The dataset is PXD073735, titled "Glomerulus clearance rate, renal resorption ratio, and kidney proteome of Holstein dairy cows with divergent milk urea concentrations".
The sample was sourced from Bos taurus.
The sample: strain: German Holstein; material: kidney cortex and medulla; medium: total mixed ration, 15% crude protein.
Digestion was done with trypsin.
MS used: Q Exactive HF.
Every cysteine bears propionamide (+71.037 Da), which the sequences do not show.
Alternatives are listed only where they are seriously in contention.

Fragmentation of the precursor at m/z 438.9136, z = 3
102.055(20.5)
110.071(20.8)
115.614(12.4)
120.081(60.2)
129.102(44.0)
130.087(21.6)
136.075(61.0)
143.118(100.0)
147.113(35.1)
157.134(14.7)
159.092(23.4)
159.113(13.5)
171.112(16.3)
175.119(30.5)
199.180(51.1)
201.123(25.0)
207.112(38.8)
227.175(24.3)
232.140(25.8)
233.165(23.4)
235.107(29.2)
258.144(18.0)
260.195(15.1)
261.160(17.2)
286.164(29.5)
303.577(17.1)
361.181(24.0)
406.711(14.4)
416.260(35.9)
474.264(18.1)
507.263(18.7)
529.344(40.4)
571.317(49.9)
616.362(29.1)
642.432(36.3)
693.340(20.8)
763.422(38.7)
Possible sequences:
1) LLLSSETPIEGR | very strong
PTMs: none; Precursor mass error: -0.1 ppm; Explained intensity: 25%; Bonds covered: 6 of 11; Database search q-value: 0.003; Taxon: Bos taurus; Measured neutral mass: 1313.719 Da; Order taken from the database: L3-T7
Marked peaks: 102.055 = Imm-E, 175.119 = y1, 199.180 = a2, 227.175 = b2, 232.140 = y2, 286.164 = y5^2, 361.181 = y3, 474.264 = y4, 571.317 = y5